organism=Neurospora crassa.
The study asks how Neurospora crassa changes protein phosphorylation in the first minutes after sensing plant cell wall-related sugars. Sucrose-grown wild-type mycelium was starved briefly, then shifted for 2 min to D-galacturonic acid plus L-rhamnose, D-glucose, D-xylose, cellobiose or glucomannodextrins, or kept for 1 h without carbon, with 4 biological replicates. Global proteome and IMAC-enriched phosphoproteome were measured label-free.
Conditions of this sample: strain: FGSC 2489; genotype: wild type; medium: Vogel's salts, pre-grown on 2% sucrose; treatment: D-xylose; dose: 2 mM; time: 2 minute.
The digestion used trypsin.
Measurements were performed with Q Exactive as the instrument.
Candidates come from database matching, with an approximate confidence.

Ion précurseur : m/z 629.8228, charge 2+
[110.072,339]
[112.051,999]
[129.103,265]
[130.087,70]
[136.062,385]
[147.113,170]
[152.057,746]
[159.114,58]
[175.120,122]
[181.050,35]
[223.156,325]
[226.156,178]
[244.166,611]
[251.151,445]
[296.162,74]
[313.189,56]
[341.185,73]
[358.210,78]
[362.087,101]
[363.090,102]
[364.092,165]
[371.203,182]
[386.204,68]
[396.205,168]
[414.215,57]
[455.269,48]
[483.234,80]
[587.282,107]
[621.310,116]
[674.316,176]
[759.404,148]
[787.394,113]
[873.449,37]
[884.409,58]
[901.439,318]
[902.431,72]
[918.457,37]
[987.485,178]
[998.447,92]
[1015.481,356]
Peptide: RVDSESINNPK, probability 0.99
PTMs: none
Calculated mass: 1257.6313 Da
Precursor mass error: -0.2 ppm
Explained intensity: 43%
Backbone bonds with an ion: 7 of 10
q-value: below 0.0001
Fragment ions: {"129.103": "y1-H2O", "130.087": "y1-NH3", "147.113": "y1", "226.156": "y2-H2O", "244.166": "y2", "341.185": "y3-NH3", "358.210": "y3", "371.203": "b3", "587.282": "b5", "621.310": "prec-NH3^2", "674.316": "b6", "759.404": "a7", "787.394": "b7", "873.449": "a8", "884.409": "b8-NH3", "901.439": "b8", "987.485": "a9", "998.447": "b9-NH3", "1015.481": "b9"}